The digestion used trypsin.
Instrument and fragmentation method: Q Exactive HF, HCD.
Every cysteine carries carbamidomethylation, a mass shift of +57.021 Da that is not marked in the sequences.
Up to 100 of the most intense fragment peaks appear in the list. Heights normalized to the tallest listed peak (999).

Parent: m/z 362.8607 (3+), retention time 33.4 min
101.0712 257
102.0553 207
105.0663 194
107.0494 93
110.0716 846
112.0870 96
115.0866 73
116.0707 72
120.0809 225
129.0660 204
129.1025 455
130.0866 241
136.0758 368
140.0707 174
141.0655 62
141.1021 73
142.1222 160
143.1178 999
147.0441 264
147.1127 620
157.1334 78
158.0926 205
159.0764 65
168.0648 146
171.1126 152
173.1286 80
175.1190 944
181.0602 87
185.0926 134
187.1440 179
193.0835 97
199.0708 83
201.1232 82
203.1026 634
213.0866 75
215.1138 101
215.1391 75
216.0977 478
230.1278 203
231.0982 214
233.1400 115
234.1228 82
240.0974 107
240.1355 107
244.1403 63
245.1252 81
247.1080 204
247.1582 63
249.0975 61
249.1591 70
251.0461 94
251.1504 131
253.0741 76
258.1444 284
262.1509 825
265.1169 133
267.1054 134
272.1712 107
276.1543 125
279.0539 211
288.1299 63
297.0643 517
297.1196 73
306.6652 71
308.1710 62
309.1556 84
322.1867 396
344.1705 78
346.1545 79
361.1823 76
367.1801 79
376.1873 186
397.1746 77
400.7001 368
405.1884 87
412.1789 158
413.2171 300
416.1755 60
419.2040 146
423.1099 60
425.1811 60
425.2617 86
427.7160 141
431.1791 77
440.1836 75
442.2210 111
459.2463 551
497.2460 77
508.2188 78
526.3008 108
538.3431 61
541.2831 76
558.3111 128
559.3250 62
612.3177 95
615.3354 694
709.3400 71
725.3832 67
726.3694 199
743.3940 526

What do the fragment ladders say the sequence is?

The neutral mass is 1085.560 Da for the 3+ precursor at m/z 362.8607.

y ions read from the C-terminal end; the starting point is water plus a proton (19.018):
y1 175.1190: +156.1012 = R
y2 322.1867: +147.0677 = F
y3 459.2463: +137.0596 = H
y4 558.3111: +99.0648 = V
y5 615.3354: +57.0243 = G
y6 743.3940: +128.0586 = Q
Step from the last y ion to MH+: 343.17 = a stretch of undetermined residues

From these steps alone: {343.17}QGVHFR.

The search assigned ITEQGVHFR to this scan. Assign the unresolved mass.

343.17: ITE, 343.174 by calculation
The whole peptide comes to 1085.562 Da, against 1085.560 measured.

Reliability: very strong
Peaks accounted for: {"y1": 175.1190, "y2": 322.1867, "y3": 459.2463, "y3^2": 230.1278, "y4": 558.3111, "y5": 615.3354, "y5^2": 308.1710, "y6": 743.3940, "b2": 215.1391, "y1-NH3": 158.0926, "y3-NH3": 442.2210, "y4-NH3": 541.2831, "y6-NH3": 726.3694, "y7-H2O^2": 427.7160, "a2": 187.1440, "TEQG internal": 416.1755, "immonium Q": 101.0712, "immonium E": 102.0553, "immonium H": 110.0716, "immonium R-NH3": 112.0870, "immonium F": 120.0809}